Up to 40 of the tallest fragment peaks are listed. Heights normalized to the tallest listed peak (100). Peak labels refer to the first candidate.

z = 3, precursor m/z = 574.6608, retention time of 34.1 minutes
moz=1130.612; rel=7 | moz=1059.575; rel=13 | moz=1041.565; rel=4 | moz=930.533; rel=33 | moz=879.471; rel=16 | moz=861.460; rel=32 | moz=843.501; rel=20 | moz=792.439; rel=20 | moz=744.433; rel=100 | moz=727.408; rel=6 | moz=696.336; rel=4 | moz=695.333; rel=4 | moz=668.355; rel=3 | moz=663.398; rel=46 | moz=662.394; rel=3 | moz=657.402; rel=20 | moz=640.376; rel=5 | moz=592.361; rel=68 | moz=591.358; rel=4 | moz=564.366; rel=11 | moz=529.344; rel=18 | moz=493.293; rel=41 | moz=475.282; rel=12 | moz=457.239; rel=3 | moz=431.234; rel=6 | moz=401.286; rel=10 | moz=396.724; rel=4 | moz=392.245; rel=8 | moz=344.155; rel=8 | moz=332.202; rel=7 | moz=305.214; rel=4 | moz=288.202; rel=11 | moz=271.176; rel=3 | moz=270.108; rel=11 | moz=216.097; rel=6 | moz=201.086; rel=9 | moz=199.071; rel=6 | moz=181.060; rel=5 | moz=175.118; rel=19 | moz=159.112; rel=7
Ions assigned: 175.118 (y1), 201.086 (AE internal), 216.097 (SQ internal), 271.176 (y2-NH3), 288.202 (y2), 305.214 (whole tag), 344.155 (SQQ internal), 392.245 (b1), 401.286 (y3), 457.239 (SQQI internal), 475.282 (b2-H2O), 493.293 (b2), 529.344 (y4), 564.366 (a3), 592.361 (b3), 640.376 (y5-NH3), 657.402 (y5), 663.398 (b4), 727.408 (y6-NH3), 744.433 (y6), 792.439 (b5), 843.501 (y7), 861.460 (b6-H2O), 879.471 (b6), 930.533 (y8), 1041.565 (y9-H2O), 1059.575 (y9), 1130.612 (y10)
Top hit: (+304.21)-STVAESVSQQILR
Est. probability: 99%
Modifications: a TMTpro tag on the N-terminus; Chemical formula: C67[13C]7H129N19[15N]2O25; Theoretical neutral mass: 1720.9644 Da; Precursor error: -2.2 ppm; Bonds covered: 12 of 12; Protein: Active regulator of SIRT1 (RPS19BP1, Q86WX3); Species: Homo sapiens; Stretches of unproven order: none

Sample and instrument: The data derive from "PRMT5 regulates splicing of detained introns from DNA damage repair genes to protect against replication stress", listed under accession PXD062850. The analysed material came from Homo sapiens. Sample conditions: material: Merkel cell carcinoma cells. The proteins underwent trypsin digestion. The measurements used Orbitrap Eclipse as the mass spectrometer and HCD for fragmentation.